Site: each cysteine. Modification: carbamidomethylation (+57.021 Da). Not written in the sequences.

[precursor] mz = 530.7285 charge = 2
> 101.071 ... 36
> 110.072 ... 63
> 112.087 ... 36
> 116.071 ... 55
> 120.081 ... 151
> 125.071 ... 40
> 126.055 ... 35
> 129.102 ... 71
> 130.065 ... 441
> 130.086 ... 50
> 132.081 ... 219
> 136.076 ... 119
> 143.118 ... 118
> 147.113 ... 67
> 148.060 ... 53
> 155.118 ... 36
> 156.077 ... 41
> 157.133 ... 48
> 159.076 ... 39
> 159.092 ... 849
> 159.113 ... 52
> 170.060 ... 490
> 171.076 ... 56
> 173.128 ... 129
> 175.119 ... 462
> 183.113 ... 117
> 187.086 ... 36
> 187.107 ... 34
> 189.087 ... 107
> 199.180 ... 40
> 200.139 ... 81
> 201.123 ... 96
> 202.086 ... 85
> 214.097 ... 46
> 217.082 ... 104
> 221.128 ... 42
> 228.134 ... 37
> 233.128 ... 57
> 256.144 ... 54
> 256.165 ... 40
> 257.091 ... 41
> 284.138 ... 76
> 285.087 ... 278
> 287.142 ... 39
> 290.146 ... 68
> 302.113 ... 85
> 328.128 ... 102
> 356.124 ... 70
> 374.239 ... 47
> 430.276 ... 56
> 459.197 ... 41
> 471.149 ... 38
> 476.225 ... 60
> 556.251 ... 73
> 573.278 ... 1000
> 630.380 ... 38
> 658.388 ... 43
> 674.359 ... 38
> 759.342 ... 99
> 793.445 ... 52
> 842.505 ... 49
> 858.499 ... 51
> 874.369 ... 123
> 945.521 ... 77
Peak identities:
ion	m/z
y1 +R	175.12
y2 +D	290.15
y3 +W	476.23
y4 +P	573.28
y4++	287.14
y6 +AD	759.34
y7 +D	874.37
b2 +WD	302.11
y3-NH3	459.20
y4-NH3	556.25
R-NH3 immonium	112.09
W immonium	159.09
Proposed sequence: WDADPWDR (near certain)
Formula: C48H61N13O15
Error: +1.4 ppm
Bond coverage: 6 of 7
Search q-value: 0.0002
Neutral mass: 1059.442 Da
Order taken from the database: A3-D4

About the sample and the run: The sample originates from Synechococcus elongatus PCC 7942 = FACHB-805. Sample details: strain: PCC 7942; material: isolated thylakoid membranes; genotype: wild type; medium: BG11; treatment: growth light (40 µmol photons m-2 s-1); time: 14 days. The digest was prepared with trypsin. The instrument used was Q Exactive.